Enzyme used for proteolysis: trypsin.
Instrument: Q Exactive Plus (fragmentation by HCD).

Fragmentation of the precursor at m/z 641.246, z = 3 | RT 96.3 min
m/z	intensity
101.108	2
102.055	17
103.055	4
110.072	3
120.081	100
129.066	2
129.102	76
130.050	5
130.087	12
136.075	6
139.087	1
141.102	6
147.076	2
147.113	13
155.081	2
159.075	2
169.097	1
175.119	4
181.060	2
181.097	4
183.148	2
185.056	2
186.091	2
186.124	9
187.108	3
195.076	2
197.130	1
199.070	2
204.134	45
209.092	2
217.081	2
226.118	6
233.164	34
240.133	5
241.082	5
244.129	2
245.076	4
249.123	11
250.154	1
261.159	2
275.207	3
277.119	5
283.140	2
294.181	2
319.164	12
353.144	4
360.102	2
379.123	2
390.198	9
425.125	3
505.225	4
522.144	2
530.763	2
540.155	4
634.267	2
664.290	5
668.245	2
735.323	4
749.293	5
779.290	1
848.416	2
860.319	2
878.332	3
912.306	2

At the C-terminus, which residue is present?
K (lysine).

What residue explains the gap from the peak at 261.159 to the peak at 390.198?
The gap amounts to 129.039; the matching residue is glutamate (E) at residue mass 129.043.

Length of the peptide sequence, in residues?
16 residues long.

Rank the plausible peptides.
LFEES(ph)DDKEDEDADGK, 99%

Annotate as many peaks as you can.
101.108 immonium K; 102.055 immonium E; 120.081 immonium F; 129.102 y1-H2O; 130.087 y1-NH3; 147.113 y1; 186.124 y2-H2O; 187.108 y2-NH3; 204.134 y2; 217.081 internal ED-CO; 233.164 a2; 244.129 internal DK; 245.076 internal ED; 249.123 internal FE-CO; 261.159 b2; 277.119 internal FE; 319.164 y3; 360.102 internal DED; 390.198 b3; 505.225 y5; 634.267 y6; 749.293 y7; 860.319 y8-H2O; 878.332 y8

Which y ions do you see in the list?
y1, y2, y3, y5, y6, y7 and y8.

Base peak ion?
It is immonium F at m/z 120.081: the immonium ion of phenylalanine.